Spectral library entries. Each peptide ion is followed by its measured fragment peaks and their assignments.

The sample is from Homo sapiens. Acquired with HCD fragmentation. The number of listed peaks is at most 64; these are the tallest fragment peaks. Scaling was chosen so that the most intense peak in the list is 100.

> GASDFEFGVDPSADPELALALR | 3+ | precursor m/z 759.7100
1. x=159.0919 | h=11
2. x=173.1281 | h=18
3. x=175.1190 | h=19 | ion=y1
4. x=185.0923 | h=20
5. x=185.1648 | h=6
6. x=187.0716 | h=10
7. x=197.1291 | h=6
8. x=199.1082 | h=14
9. x=201.1232 | h=24
10. x=212.1024 | h=5
11. x=213.0872 | h=13
12. x=215.1399 | h=17
13. x=226.1194 | h=6
14. x=227.1021 | h=25
15. x=227.1424 | h=13
16. x=229.1188 | h=12
17. x=244.1656 | h=6
18. x=245.1538 | h=16
19. x=253.0932 | h=6
20. x=258.1076 | h=5
21. x=258.1440 | h=11
22. x=277.1178 | h=5
23. x=282.1088 | h=12
24. x=286.1399 | h=6
25. x=288.2036 | h=6 | ion=y2
26. x=297.1899 | h=9
27. x=350.2193 | h=12
28. x=359.2393 | h=10 | ion=y3
29. x=371.1555 | h=25 | ion=int(DPSA)
30. x=385.2388 | h=12
31. x=403.2474 | h=35
32. x=441.7738 | h=13 | ion=y8++
33. x=472.3267 | h=29 | ion=y4
34. x=486.1863 | h=12
35. x=519.2769 | h=11
36. x=543.3626 | h=43 | ion=y5
37. x=548.3026 | h=13
38. x=607.2381 | h=11 | ion=b6
39. x=656.4443 | h=47 | ion=y6
40. x=661.3873 | h=5
41. x=703.3967 | h=6
42. x=726.3629 | h=6
43. x=732.4202 | h=15
44. x=774.4373 | h=14
45. x=783.3807 | h=31
46. x=785.5021 | h=18 | ion=y7
47. x=835.9521 | h=12 | ion=y16++
48. x=869.4843 | h=27
49. x=870.5037 | h=8
50. x=879.4330 | h=10
51. x=882.5453 | h=100 | ion=y8
52. x=885.4618 | h=6
53. x=896.4680 | h=29
54. x=902.4946 | h=15
55. x=912.4387 | h=10
56. x=997.5794 | h=19 | ion=y9
57. x=998.5666 | h=11
58. x=1068.6116 | h=11 | ion=y10
59. x=1069.6088 | h=13 | ion=y10 isotope
60. x=1170.6270 | h=10
61. x=1171.6472 | h=10
62. x=1181.5820 | h=6
63. x=1182.6013 | h=6
64. x=1252.6892 | h=10 | ion=y12
Posterior probability: 0.99

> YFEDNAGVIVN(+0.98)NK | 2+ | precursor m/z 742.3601
1. x=101.0718 | h=6
2. x=102.0554 | h=8 | ion=imm. E
3. x=110.0719 | h=10
4. x=111.9699 | h=5
5. x=113.0599 | h=6
6. x=119.0491 | h=99
7. x=120.0807 | h=48 | ion=imm. F
8. x=122.0831 | h=6
9. x=129.1019 | h=41 | ion=y1-H2O
10. x=136.0756 | h=100 | ion=imm. Y
11. x=146.5224 | h=5
12. x=147.1127 | h=27 | ion=y1
13. x=149.0806 | h=11
14. x=155.1174 | h=7
15. x=171.1129 | h=6
16. x=183.1122 | h=9
17. x=185.4471 | h=5
18. x=188.8863 | h=5
19. x=201.1232 | h=27
20. x=211.1073 | h=5
21. x=215.1395 | h=7
22. x=226.1178 | h=8
23. x=229.1175 | h=10
24. x=249.1140 | h=7
25. x=261.1548 | h=46 | ion=y2
26. x=267.1245 | h=18
27. x=283.1438 | h=88 | ion=a2
28. x=285.1326 | h=9
29. x=303.5813 | h=7
30. x=311.1376 | h=21 | ion=b2
31. x=328.9100 | h=7
32. x=376.1820 | h=39 | ion=y3
33. x=440.1785 | h=7 | ion=b3
34. x=475.2495 | h=26 | ion=y4
35. x=476.2449 | h=8
36. x=499.1676 | h=6
37. x=499.2712 | h=6
38. x=568.2472 | h=6
39. x=588.3325 | h=23 | ion=y5
40. x=682.3098 | h=7
41. x=730.0273 | h=9
42. x=730.3631 | h=9
43. x=744.4255 | h=13 | ion=y7
44. x=823.7455 | h=35
45. x=831.4373 | h=8
46. x=929.5012 | h=8 | ion=y9
47. x=1044.5122 | h=10
48. x=1173.5677 | h=9 | ion=y11
Posterior probability: 0.95

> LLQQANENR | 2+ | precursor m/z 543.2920
1. x=116.2140 | h=4
2. x=173.1295 | h=8
3. x=175.1194 | h=9 | ion=y1
4. x=181.6597 | h=6
5. x=199.1816 | h=100 | ion=a2
6. x=212.1042 | h=10
7. x=213.9941 | h=8
8. x=227.1771 | h=13 | ion=b2
9. x=240.0993 | h=27
10. x=257.1258 | h=7 | ion=int(QQ)
11. x=289.1630 | h=38 | ion=y2
12. x=315.0400 | h=8
13. x=421.6978 | h=9 | ion=y7-NH3++
14. x=493.3717 | h=8
15. x=496.9395 | h=14
16. x=532.2517 | h=57 | ion=y4
17. x=603.2891 | h=67 | ion=y5
18. x=621.1360 | h=8
19. x=713.3362 | h=11 | ion=y6-H2O
20. x=714.3281 | h=15 | ion=y6-NH3
21. x=731.3432 | h=83 | ion=y6
22. x=842.3900 | h=52 | ion=y7-NH3
23. x=843.3756 | h=12
24. x=859.4069 | h=67 | ion=y7
25. x=1015.8918 | h=9
Posterior probability: 0.99